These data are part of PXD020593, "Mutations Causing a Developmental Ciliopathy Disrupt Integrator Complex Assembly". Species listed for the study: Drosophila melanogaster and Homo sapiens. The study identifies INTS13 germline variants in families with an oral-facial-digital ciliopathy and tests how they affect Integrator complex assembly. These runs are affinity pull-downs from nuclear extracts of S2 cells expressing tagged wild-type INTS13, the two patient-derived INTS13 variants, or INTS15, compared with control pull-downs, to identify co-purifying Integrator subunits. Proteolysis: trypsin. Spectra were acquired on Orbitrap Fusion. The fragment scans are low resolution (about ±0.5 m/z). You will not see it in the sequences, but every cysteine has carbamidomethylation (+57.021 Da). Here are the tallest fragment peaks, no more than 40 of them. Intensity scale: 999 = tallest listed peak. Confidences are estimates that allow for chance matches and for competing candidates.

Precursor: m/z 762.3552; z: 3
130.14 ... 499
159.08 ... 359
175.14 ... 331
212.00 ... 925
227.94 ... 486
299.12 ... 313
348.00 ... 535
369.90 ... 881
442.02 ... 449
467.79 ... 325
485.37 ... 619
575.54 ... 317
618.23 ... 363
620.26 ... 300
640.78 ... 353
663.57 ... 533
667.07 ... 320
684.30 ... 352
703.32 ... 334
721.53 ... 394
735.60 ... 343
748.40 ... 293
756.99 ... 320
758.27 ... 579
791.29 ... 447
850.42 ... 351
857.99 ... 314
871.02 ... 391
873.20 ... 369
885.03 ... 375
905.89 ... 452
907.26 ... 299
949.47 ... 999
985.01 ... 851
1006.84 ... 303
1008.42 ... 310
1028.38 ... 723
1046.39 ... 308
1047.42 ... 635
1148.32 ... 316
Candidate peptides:
1) ASASASASASSTASTSSSSTLHSGGK | 0.90
Elemental formula: C88H149N29O42 | Monoisotopic mass: 2284.0415 Da | Mass error: +1.0 ppm | Explained intensity: 42% | Order not shown by the fragments: A1-S2, A7-A13, S18-L21, S23-K26
Annotation:
y4 348.00
y5 +H 485.37
y9 873.20
y11 +SS 1047.42
y12 +T 1148.32
y13^2 +S 618.23
y20^2 905.89
y21^2 +S 949.47
y22^2 +A 985.01
y23^2 +S 1028.38
b2 +AS 159.08
b15^2 620.26
b16^2 +S 663.57
b10 or y17^2 791.29